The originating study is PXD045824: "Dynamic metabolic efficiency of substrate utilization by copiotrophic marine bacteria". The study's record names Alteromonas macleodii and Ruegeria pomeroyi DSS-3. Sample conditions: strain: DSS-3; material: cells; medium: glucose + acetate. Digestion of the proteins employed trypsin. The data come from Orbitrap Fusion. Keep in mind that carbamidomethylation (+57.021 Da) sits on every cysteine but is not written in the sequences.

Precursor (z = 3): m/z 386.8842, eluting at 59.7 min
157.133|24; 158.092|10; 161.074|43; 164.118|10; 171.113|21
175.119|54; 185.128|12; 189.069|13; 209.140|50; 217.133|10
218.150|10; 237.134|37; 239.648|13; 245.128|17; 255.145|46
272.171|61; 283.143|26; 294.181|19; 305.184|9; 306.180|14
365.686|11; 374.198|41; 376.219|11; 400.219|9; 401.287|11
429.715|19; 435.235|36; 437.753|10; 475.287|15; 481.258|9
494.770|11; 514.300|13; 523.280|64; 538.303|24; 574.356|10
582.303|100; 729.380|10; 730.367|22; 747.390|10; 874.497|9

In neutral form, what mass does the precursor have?
By the relation M = (m/z − 1.00728) × 3, M is 1157.631 Da.

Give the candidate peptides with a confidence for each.
1. LGLQPGDRFR	high

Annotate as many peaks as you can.
y9++ 523.28
y1 175.12
y6++ 374.20
y6-NH3 730.37
b2 171.11
y7-NH3++ 429.72
y3++ 239.65
y6-NH3++ 365.69
y8++ 494.77
y6-H2O 729.38
y6 747.39
y1-NH3 158.09

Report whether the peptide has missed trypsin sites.
No cut occurred after R8, so the count is 1.